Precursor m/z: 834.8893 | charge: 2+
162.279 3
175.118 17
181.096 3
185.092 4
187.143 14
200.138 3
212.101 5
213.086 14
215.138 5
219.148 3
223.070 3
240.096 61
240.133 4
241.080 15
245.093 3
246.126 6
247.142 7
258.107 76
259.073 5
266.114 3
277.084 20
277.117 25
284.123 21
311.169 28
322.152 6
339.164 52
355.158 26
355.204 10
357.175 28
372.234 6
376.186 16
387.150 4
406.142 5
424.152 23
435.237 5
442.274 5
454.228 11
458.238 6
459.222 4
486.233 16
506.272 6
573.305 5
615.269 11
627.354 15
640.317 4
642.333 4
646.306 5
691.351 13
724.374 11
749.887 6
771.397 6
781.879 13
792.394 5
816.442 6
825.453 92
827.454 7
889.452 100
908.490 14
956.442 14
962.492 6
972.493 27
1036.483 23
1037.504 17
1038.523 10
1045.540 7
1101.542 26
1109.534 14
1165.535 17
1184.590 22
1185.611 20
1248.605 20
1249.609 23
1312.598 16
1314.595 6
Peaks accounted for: 175.118 [y1], 219.148 [internal-VF-28], 240.096 [b2-18], 241.080 [b2-17], 245.093 [internal-M(ox)P], 247.142 [internal-VF], 258.107 [b2], 259.073 [internal-EM(ox)-18], 277.084 [internal-EM(ox)], 277.117 [internal-FE], 322.152 [y2], 339.164 [b3-18], 357.175 [b3], 376.186 [internal-VFE], 406.142 [internal-FEM(ox)-18], 424.152 [internal-FEM(ox)], 435.237 [y3], 442.274 [y4-64], 486.233 [b4-18], 506.272 [y4], 615.269 [b5-18], 627.354 [y7-64], 691.351 [y7], 792.394 [y8], 825.453 [y9-64], 889.452 [y9], 972.493 [y10-64], 1036.483 [y10], 1165.535 [y11], 1248.605 [y12-64], 1249.609 [y12-64 isotope], 1312.598 [y12]
Possible identities:
1. EQVFEM(ox)PTGGAAIM(ox)R 0.99
PTMs: oxidation on M6 and oxidation on M14
Monoisotopic mass: 1667.7647 Da
Mass error: -0.4 ppm
Share of listed intensity explained: 65%
Order taken from the database: E1-Q2, G9-A11

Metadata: The digestion used trypsin. MS instrument: Q Exactive.